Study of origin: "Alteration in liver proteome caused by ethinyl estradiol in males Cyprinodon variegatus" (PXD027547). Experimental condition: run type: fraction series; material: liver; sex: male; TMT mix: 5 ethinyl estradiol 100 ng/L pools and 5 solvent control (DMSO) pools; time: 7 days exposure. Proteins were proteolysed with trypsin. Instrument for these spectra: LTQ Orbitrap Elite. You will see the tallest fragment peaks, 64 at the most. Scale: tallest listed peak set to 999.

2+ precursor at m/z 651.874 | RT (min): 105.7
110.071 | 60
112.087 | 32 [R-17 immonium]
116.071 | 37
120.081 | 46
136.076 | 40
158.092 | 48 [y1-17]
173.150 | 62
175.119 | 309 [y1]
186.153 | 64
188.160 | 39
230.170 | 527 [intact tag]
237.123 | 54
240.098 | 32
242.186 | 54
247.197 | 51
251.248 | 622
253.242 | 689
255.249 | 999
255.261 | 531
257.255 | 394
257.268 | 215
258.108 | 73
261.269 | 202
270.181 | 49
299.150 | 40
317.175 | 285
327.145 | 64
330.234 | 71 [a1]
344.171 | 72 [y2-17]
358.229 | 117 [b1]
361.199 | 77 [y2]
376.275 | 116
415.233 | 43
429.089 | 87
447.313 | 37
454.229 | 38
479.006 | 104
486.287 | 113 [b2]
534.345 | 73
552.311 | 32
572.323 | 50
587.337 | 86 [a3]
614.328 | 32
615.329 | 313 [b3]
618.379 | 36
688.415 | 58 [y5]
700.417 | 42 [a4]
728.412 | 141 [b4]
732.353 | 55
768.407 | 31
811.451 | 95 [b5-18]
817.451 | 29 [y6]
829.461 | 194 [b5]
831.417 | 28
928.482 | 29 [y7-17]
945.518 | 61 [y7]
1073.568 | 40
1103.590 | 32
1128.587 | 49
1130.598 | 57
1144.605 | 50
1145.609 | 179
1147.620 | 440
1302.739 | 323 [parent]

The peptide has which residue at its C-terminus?
Arginine, R.

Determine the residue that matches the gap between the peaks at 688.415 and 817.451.
It works out to 129.036, which fits glutamate (E) (residue mass 129.043).

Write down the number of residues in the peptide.
The peptide has 8 residues.

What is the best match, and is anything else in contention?
[+229.1629]-QQEITLWR, near certain